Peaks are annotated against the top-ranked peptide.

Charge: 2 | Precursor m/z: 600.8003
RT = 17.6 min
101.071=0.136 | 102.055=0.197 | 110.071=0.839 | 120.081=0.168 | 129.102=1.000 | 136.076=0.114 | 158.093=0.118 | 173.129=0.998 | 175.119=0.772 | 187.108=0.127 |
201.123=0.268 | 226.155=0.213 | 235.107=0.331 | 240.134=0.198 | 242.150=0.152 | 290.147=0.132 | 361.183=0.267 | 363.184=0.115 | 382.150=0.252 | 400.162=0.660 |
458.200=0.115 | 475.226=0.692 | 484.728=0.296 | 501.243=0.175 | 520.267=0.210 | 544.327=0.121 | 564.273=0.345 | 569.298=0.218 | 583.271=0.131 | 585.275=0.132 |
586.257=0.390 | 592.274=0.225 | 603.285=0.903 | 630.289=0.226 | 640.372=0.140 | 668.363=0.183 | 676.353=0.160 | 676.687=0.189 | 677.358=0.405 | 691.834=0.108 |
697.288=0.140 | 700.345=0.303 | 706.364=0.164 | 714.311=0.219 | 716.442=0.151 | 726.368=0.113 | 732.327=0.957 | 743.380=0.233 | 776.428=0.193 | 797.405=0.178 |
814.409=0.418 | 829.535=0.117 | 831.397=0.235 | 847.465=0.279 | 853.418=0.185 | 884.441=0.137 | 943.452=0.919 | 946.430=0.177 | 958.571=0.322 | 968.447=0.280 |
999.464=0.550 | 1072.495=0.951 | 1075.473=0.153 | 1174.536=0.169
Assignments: 102.055 imm. E, 136.076 imm. Y, 158.093 y1-NH3+, 175.119 y1+, 240.134 b2-H2O+, 363.184 y5-H2O++, 501.243 y3+, 630.289 y4+, 700.345 b6+, 814.409 y6+, 943.452 y7+, 1072.495 y8+
Plausible peptides:
1. KEEALEYYR	firm, 99%
Modified residues: none
Error: +3.2 ppm
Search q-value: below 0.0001
Order not shown by the fragments: A4-L5
Probably co-isolated: DFHPKVEDVEQNADR, charge 3, m/z 600.29; its peaks: 290.147 y2+, 361.183 y3+, 400.162 b3+, 475.226 y4+, 603.285 y5+, 732.327 y6+, 831.397 y7+, 853.418 b7+, 968.447 b8+, 1174.536 y10+

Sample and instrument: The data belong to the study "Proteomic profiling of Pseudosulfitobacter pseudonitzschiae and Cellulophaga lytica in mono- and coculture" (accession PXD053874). Species in the dataset: Cellulophaga lytica and Pseudosulfitobacter pseudonitzschiae. Sample details: material: cells from agar colonies; medium: RMAR agar (1.2% agar). Protease: trypsin. Acquisition: HCD on Orbitrap Exploris 480.